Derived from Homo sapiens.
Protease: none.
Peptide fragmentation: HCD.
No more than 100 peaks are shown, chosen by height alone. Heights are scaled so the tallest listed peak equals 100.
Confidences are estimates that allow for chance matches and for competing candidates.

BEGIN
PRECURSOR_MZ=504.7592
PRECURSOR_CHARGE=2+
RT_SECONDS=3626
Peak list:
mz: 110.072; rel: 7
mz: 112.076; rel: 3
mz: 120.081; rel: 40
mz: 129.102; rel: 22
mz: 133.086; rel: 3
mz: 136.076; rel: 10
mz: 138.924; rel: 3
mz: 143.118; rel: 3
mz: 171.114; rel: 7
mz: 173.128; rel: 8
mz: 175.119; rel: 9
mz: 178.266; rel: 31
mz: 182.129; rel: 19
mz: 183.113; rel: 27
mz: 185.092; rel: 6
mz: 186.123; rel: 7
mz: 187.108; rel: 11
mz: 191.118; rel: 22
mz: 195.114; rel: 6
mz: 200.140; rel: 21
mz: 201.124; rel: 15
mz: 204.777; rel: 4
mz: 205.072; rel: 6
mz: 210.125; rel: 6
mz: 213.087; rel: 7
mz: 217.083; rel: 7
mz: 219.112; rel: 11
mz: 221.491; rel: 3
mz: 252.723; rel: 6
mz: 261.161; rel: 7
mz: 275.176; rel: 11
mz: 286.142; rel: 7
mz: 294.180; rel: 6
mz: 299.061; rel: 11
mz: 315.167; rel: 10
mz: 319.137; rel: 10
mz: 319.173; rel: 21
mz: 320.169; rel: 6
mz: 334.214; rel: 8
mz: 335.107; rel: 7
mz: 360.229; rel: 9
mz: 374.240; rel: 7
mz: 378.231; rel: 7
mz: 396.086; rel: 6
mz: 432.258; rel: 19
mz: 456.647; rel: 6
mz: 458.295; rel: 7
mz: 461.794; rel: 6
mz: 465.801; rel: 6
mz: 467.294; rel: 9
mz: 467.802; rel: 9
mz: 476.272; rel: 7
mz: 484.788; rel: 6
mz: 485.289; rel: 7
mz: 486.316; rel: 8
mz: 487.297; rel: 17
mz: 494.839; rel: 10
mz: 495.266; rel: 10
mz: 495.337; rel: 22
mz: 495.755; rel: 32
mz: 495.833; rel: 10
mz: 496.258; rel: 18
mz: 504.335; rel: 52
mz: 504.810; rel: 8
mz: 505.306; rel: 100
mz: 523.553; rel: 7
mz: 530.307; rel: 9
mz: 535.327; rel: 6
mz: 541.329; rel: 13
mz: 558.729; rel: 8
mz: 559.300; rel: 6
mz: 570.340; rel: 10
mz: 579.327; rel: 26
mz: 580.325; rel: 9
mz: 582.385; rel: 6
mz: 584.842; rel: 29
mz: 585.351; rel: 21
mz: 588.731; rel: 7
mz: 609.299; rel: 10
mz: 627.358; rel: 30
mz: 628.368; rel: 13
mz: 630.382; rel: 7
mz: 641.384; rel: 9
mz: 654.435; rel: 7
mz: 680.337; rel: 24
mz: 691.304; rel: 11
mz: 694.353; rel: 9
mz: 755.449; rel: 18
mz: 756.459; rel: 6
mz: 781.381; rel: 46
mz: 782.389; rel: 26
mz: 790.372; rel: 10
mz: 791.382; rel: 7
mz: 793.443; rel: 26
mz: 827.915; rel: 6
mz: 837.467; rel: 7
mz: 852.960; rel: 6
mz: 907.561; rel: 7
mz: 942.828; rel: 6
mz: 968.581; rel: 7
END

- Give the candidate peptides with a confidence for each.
  1) QVSDFLSGR [very strong]

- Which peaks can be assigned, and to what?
  120.081 [F immonium], 175.119 [y1+], 200.140 [a2+], 210.125 [b2-H2O+], 315.167 [b3+], 319.173 [y3+], 432.258 [y4+], 495.755 [precursor-H2O++], 496.258 [precursor-H2O++ M+1], 579.327 [y5+], 580.325 [y5+ M+1], 694.353 [y6+], 781.381 [y7+], 782.389 [y7+ M+1]